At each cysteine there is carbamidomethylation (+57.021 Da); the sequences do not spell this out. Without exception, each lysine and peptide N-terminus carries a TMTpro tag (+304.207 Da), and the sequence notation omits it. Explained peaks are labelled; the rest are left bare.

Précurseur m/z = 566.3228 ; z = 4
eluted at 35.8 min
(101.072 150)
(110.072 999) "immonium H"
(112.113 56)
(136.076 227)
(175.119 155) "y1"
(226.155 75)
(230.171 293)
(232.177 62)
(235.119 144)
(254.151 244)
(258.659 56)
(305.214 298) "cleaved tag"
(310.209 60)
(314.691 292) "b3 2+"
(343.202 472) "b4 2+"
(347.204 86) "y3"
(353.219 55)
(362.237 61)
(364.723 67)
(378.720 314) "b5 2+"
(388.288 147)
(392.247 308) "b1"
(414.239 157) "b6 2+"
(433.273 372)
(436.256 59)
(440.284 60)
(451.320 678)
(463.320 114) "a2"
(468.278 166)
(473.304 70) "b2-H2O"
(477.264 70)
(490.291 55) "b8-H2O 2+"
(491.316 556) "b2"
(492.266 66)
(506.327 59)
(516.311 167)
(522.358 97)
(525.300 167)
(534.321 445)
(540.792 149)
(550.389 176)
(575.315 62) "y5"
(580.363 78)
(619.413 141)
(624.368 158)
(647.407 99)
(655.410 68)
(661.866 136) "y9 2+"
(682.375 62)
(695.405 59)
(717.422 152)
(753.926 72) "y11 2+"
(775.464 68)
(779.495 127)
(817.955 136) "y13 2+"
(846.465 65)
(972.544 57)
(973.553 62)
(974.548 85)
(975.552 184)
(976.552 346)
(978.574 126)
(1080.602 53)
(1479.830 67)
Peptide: SVHGAALGEKEVEATR, very high, 99%
Formula: C85[13C]14H166N24[15N]4O31
Calculated mass: 2261.2625 Da
Error: -0.2 ppm
Explained intensity: 40%
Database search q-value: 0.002
Observed mass: 2261.262 Da
Termini: one end was not made by the enzyme

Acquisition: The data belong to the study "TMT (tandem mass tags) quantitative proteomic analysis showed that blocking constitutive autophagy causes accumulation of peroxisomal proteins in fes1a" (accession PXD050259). This one is from Arabidopsis thaliana. Sample conditions: material: seedlings; medium: MS solid medium. enzyme=trypsin. MS2 spectra: HCD, acquired on Q Exactive HF.